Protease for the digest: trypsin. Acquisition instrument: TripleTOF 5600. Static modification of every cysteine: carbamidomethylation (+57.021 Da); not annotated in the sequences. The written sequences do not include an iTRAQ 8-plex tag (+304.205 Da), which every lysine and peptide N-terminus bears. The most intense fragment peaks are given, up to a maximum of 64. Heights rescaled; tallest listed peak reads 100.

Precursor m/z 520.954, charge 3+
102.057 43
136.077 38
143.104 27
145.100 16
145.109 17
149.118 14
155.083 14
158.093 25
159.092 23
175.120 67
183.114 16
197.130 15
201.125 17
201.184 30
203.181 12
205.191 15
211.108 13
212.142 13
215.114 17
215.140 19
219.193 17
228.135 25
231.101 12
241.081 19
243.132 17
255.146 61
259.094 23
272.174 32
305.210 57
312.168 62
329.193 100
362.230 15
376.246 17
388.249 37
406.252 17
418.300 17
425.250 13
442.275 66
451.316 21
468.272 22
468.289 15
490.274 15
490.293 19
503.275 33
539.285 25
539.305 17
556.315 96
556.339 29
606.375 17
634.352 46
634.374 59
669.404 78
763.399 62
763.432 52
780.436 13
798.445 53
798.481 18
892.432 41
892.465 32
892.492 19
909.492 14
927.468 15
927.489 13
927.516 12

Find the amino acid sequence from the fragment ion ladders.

The precursor appears at m/z 520.954 with charge 3+; its neutral mass is 1559.840 Da.

y ions, from the C-terminus, starting at water plus a proton (19.018):
y1 175.120: +156.102 = R
y2 272.174: +97.054 = P
y3 329.193: +57.019 = G
y4 442.275: +113.082 = L/I
y5 556.315: +114.040 = N
y6 669.404: +113.089 = L/I
y7 798.445: +129.041 = E
y8 927.489: +129.044 = E
Remainder from the last y ion to MH+: 633.36 = a stretch of undetermined residues

b ladder, read from the N-terminal end, beginning with a proton (1.007):
b1 406.252: +405.245 = T with the terminal +304.21
b3 634.374: +228.122 = a gap that could be D + L/I, or E + V
b4 763.399: +129.025 = E

These steps get as far as T<228.122>EELNLGPR, leaving the gaps open. I and L are not distinguished.

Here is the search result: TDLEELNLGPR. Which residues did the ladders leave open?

228.122: DL, 228.111 by calculation
Total: 1559.846 Da calculated, 1559.840 Da from the precursor.

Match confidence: 0.99
Explained peaks: 155.08 is internal GP, 158.09 is y1-NH3, 175.12 is y1, 215.14 is internal LE-CO, 228.14 is internal LN, 241.08 is internal EE-H2O, 243.13 is internal LE, 255.15 is y2-NH3, 259.09 is internal EE, 272.17 is y2, 305.21 is tag ion, 312.17 is y3-NH3, 329.19 is y3, 406.25 is b1, 425.25 is y4-NH3, 442.28 is y4, 503.28 is b2-H2O, 539.29 is y5-NH3, 556.32 is y5, 606.38 is a3, 634.37 is b3, 669.40 is y6, 763.40 is b4, 780.44 is y7-H2O, 798.45 is y7, 892.47 is b5, 909.49 is y8-H2O, 927.49 is y8